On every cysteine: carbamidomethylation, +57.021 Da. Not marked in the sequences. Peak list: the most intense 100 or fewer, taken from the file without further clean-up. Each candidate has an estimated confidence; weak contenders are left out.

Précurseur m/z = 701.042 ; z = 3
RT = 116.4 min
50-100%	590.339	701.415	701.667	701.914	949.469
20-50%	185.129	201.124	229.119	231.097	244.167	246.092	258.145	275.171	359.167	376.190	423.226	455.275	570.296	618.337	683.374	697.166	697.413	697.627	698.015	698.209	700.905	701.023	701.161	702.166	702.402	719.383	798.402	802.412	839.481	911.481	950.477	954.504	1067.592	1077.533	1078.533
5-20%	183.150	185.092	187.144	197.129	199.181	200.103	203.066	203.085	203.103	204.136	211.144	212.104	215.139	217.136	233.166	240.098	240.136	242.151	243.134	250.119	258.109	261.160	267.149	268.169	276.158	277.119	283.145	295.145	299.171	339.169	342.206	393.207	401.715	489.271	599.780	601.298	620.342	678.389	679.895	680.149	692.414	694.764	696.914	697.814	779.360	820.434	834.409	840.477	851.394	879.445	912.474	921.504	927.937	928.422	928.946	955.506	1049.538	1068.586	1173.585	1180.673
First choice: RALNYTTEQILDLFFEK, probability 0.99
Formula: C97H149N23O29
Intensity explained: 32%
Bond coverage: 12 of 16
Observed mass: 2100.104 Da
Specificity: one end was not made by the enzyme
Stretches of unproven order: R1-N4, E16-K17
Peaks accounted for: 276.158 y2, 423.226 y3, 570.296 y4, 683.374 y5, 798.402 y6, 911.481 y7, 455.275 b4, 618.337 b5, 719.383 b6, 820.434 b7, 949.469 b8, 1077.533 b9, 258.145 y2-H2O, 601.298 b5-NH3, 802.412 b7-H2O, 401.715 b7-H2O++, 1173.585 b10-NH3, 590.339 a5, 1049.538 a9, 299.171 internal-ALN, 376.190 internal-DLF, 489.271 internal-LDLF, 950.477 b8 isotope, 1078.533 b9 isotope

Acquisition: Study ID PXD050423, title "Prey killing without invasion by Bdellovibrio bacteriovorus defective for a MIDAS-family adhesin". Sample details: organism: Escherichia coli prey with Bdellovibrio bacteriovorus predator; strain: B. bacteriovorus HD100 Δbd0875 on E. coli S17-1; material: empty bdelloplasts enriched by Percoll gradient; genotype: predator deletion of bd0875 (MIDAS adhesin). Digestion: trypsin. Fragmentation was carried out by HCD, with Q Exactive as the instrument.